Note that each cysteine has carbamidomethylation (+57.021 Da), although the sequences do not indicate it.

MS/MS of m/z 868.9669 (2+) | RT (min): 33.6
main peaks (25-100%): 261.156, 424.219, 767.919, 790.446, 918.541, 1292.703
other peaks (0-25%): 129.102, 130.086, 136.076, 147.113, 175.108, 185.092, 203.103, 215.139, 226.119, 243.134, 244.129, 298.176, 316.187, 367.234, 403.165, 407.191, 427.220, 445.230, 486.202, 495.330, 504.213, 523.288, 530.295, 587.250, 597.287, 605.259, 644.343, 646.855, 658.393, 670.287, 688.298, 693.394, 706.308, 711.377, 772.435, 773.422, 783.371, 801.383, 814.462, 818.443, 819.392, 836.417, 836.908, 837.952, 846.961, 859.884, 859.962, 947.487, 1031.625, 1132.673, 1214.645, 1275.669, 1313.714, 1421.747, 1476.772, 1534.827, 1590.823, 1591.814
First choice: TTLECTLKPGLVYNK
How sure: 99%
Mods: only the fixed ones
Theoretical neutral mass: 1735.9179 Da
Share of listed intensity explained: 90%
Neutral mass: 1735.919 Da
Residues whose order the peaks leave open: G10-L11
Peaks accounted for: 790.446 (y7), 767.919 (y13^2+), 424.219 (y3), 918.541 (y8), 261.156 (y2), 1292.703 (y11), 298.176 (b3-H2O), 711.377 (y12^2+), 129.102 (y1-H2O), 1132.673 (y10), 1313.714 (b12), 859.962 (precursor-H2O^2+), 1031.625 (y9), 646.855 (y11^2+), 445.230 (b4), 801.383 (b7-H2O), 1421.747 (y12), 203.103 (b2), 523.288 (y4), 819.392 (b7), 147.113 (y1), 688.298 (b6-H2O), 773.422 (y7-NH3), 818.443 (y14^2+), 185.092 (b2-H2O), 947.487 (b8), 1476.772 (b13), 706.308 (b6), 367.234 (int PGLV), 244.129 (y2-NH3), 243.134 (int LE), 1214.645 (b11), 130.086 (y1-NH3), 175.108 (a2), 136.076 (immonium Y), 605.259 (b5), 316.187 (b3), 427.220 (b4-H2O), 693.394 (y6), 530.295 (int PGLVY), 1275.669 (y11-NH3), 504.213 (int TLEC), 403.165 (int LEC), 1591.814 (b14 isotope), 407.191 (y3-NH3), 215.139 (int TL), 644.343 (int PGLVYN), 1590.823 (b14), 587.250 (b5-H2O), 1534.827 (y13)

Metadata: Peptide fragmentation: HCD. These are synthetic peptides, not a digest.